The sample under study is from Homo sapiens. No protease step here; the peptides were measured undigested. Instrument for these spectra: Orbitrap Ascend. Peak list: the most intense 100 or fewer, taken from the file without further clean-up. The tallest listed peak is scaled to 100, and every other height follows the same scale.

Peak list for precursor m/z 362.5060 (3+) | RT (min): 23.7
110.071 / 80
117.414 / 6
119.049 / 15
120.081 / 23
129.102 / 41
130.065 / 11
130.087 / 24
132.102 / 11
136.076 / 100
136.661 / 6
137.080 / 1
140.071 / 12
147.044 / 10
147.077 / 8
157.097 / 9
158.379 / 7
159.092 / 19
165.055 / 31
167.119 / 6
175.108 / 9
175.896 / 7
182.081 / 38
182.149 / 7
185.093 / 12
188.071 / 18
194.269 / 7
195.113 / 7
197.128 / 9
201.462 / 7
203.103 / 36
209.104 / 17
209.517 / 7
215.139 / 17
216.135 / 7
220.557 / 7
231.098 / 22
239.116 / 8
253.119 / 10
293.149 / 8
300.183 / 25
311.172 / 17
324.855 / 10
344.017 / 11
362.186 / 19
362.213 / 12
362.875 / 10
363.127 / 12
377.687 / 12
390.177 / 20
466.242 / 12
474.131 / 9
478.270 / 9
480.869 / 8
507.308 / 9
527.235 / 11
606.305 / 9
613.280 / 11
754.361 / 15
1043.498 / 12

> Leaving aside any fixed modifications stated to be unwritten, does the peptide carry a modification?
None.

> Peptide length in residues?
Number of residues: 9.

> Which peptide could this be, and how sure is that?
TTELNHHAY
Posterior probability: 0.99

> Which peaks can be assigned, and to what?
ion	m/z
imm. H	110.07
imm. Y	136.08
imm. Y isotope	137.08
a(2)	175.11
y(1)	182.08
b(2)-H2O	185.09
b(2)	203.10
y(2)	253.12
y(6)++	377.69
y(3)	390.18
y(4)	527.24
y(6)	754.36

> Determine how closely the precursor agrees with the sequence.
The m/z should be 362.5052 in theory, so the error is +2.2 ppm.

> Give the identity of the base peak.
Peak at m/z 136.076, assigned imm. Y: the immonium ion of tyrosine.

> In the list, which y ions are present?
y1, y2, y3, y4 and y6.

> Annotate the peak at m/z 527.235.
At m/z 527.235: y(4), corresponding to the last 4 residues (HHAY), charge 1+.